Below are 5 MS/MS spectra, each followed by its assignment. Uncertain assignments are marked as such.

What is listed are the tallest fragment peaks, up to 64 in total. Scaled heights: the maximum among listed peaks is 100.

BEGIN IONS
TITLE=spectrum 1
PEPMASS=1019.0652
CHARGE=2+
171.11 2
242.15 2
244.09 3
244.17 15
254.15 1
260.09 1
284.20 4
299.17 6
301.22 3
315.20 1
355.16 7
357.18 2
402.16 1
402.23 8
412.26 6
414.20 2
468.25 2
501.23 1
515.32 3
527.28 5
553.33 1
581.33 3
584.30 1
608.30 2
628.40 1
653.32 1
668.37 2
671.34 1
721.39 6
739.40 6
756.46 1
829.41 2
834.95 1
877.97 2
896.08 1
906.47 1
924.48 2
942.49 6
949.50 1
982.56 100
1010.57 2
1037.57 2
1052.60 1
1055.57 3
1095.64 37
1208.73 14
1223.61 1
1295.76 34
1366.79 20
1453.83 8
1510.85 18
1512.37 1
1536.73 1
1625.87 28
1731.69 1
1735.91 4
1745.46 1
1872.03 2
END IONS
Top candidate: LGLQDGSASLLPEQLLSAPK
Confidence: confident, 99%
Elemental formula: C90H153N23O30
Bond coverage: 16 of 19
Fragment assignments:
244.17,y2
315.20,y3
402.23,y4
515.32,y5
628.40,y6
756.46,y7
982.56,y9
1095.64,y10
1208.73,y11
1295.76,y12
1366.79,y13
1453.83,y14
1510.85,y15
1625.87,y16
171.11,b2
284.20,b3
412.26,b4
527.28,b5
584.30,b6
671.34,b7
829.41,b9
942.49,b10
1055.57,b11
1735.91,y17-H2O
653.32,b7-H2O
924.48,b10-H2O
1037.57,b11-H2O
242.15,int. LQ
244.09,int. QD
260.09,int. DGS
299.17,int. GLQ
355.16,int. PEQ
357.18,int. LQD
414.20,int. GLQD
468.25,int. LPEQ
581.33,int. PEQLL

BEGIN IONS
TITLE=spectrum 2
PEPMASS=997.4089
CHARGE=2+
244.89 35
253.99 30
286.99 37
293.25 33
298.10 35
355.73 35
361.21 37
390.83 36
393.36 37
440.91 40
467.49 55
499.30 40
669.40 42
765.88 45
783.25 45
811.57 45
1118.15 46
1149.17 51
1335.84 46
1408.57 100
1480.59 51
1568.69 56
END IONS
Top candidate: EAANEAGDSSQDEAEEDVK
Confidence: possible, 60%
Other contenders: other, possible, 40%
Fragment assignments:
361.21,y3
1408.57,y13

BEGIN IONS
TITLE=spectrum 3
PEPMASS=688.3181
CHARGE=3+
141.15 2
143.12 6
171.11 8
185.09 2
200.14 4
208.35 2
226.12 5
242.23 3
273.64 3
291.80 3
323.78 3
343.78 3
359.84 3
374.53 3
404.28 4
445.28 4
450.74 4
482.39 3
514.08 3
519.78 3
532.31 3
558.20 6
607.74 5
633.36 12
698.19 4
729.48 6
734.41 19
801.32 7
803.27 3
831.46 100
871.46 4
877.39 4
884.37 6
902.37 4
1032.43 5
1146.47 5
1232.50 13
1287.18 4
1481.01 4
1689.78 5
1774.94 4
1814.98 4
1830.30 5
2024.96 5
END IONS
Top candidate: KDPEDTDTENSPTTSANLK
Confidence: probable, 90%
Elemental formula: C83H135N23O38
Bond coverage: 7 of 18
Fragment assignments:
445.28,y4
532.31,y5
633.36,y6
734.41,y7
831.46,y8
801.32,b7
902.37,b8
1232.50,b11
450.74,y9-H2O++
226.12,b2-H2O
884.37,b8-H2O
607.74,b11-H2O++
185.09,int. SP
558.20,int. PEDTD

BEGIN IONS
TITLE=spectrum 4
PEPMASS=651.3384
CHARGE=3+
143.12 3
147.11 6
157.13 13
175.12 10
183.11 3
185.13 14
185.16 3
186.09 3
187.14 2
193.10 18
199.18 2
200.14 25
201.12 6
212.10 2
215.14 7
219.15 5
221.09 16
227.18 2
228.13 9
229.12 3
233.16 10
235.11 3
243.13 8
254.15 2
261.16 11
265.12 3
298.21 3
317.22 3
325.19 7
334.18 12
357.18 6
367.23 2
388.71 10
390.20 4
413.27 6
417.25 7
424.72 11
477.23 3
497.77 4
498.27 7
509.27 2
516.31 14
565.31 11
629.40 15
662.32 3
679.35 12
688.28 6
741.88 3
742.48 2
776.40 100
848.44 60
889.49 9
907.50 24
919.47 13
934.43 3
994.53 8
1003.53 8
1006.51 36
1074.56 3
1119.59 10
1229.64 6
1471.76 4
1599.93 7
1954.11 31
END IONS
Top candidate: ENLLHQAMQNSGIVLER
Confidence: likely, 80%
Other contenders: other, unlikely, 20%
Fragment assignments:
175.12,y1
417.25,y3
516.31,y4
629.40,y5
741.88,y13++
357.18,b3

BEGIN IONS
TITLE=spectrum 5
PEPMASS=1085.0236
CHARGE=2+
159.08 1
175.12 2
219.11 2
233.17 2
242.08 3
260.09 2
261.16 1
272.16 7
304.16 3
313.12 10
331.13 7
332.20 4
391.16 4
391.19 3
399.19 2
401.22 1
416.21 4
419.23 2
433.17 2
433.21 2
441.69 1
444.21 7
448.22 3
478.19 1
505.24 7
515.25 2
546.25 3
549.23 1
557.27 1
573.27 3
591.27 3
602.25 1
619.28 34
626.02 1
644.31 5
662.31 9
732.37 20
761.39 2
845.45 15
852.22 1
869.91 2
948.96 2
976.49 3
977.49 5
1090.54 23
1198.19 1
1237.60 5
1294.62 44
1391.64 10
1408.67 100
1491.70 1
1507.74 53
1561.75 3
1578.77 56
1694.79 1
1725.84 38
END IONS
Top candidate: GDSALFAVNGFNMLINGGSER
Confidence: confident, 99%
Elemental formula: C93H145N27O31S
Bond coverage: 18 of 20
Fragment assignments:
175.12,y1
304.16,y2
391.19,y3
448.22,y4
505.24,y5
619.28,y6
732.37,y7
845.45,y8
976.49,y9
1090.54,y10
1237.60,y11
1294.62,y12
1408.67,y13
1507.74,y14
1578.77,y15
1725.84,y16
260.09,b3
331.13,b4
444.21,b5
591.27,b6
662.31,b7
761.39,b8
602.25,y6-NH3
1391.64,y13-NH3
1561.75,y15-NH3
242.08,b3-H2O
313.12,b4-H2O
573.27,b6-H2O
644.31,b7-H2O
416.21,a5
159.08,int. SA
219.11,int. FA
233.17,int. LF-CO
261.16,int. LF
272.16,int. SAL
332.20,int. ALF
419.23,int. SALF

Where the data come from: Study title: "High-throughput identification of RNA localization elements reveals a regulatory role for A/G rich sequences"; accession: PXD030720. Material from Mus musculus was analysed. Proteins were cut into peptides with trypsin. Data acquired on Q Exactive HF. These are deconvoluted peaks, so an ion of higher charge, the precursor included, can appear at its 1+ m/z.